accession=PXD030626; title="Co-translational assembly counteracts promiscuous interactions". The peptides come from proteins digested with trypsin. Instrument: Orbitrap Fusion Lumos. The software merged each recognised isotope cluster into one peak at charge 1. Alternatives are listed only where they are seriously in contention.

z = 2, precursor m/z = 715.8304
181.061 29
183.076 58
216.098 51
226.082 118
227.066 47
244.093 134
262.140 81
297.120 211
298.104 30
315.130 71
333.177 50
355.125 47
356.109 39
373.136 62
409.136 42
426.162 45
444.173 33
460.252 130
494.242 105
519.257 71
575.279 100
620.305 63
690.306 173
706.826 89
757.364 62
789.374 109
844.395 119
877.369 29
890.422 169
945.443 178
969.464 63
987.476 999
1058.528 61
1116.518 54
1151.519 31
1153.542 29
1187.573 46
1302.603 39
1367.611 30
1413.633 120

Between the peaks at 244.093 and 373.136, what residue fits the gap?
With a residue mass of 129.043, glutamate (E) matches the gap of 129.043.

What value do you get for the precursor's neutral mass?
Neutral mass = 2 × (m/z − 1.00728) = 1429.646 Da.

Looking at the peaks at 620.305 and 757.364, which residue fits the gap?
The match is histidine (H): gap 137.059, residue mass 137.059.

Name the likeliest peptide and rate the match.
- QDELTSHTWADK | 99%

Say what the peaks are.
262.140 y2, 333.177 y3, 519.257 y4, 620.305 y5, 757.364 y6, 844.395 y7, 945.443 y8, 1058.528 y9, 1187.573 y10, 1302.603 y11, 244.093 b2, 373.136 b3, 226.082 b2-H2O, 227.066 b2-NH3, 355.125 b3-H2O, 356.109 b3-NH3, 1151.519 b10-H2O, 216.098 a2, 706.826 precursor-H2O(2+)

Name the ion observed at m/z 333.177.
m/z 333.177 represents y3, namely the last 3 residues (ADK), charge 1+.

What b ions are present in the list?
b2 and b3.